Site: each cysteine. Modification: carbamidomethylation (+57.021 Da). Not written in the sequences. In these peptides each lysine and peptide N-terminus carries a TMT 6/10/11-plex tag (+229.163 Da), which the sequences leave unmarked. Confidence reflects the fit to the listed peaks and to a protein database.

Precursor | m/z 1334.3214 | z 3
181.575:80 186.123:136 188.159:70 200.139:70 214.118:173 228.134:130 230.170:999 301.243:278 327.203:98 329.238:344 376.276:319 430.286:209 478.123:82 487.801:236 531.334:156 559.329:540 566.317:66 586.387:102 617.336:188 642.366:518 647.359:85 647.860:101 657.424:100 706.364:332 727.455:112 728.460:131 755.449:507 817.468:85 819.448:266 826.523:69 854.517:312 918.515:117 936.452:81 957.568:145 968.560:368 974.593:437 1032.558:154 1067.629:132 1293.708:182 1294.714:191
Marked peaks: y1 +K 376.28, y8 974.59, y8^2+ 487.80, y11 +GFD 1293.71, y11^2+ 647.36, b1 +V 329.24, b2 +T 430.29, b3 +E 559.33, b4 +M[+15.9949] 706.36, b5 +L 819.45, b6 +V 918.52, b7 +N 1032.56, y3-NH3 586.39, y4-NH3 657.42, y5-NH3 728.46, y8-NH3 957.57, b4-CH4SO 642.37, b5-CH4SO 755.45, b6-CH4SO 854.52, b7-CH4SO 968.56, b8-CH4SO 1067.63, a1 301.24, a3 531.33, internal VN-CO 186.12, internal LN-CO 200.14, internal VN 214.12, internal LN 228.13, internal LVN 327.20, internal CSDD 478.12, whole tag 230.17, y11^2+ isotope 647.86, y11 isotope 1294.71
Interpretation: VTEM[+15.9949]LVNVLNICSDDELGSEEDGFDGATAAARK [0.90]
Chemical formula: C162[13C]8H276N42[15N]2O62S2 | Calculated monoisotopic mass: 3999.9447 Da | Intensity explained: 91% | Bonds covered: 10 of 32 | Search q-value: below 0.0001 | From protein: Protein phosphatase 3 catalytic subunit alpha (Ppp3ca, P63328) | Neutral mass: 3999.942 Da

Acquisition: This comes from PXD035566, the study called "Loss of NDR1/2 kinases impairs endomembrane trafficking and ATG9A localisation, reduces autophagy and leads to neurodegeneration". Species sampled: Mus musculus. Sample conditions: strain: C57BL/6J background; material: hippocampus; time: postnatal day 20; extract: total proteome (phospho-enrichment flow-through), high-pH reversed-phase fraction; tmt mix: 5 control and 5 Ndr1/2 double knockout hippocampi; fraction: high-pH fraction 4. Enzyme: trypsin. Mass spectrometer Orbitrap Eclipse, fragmentation HCD.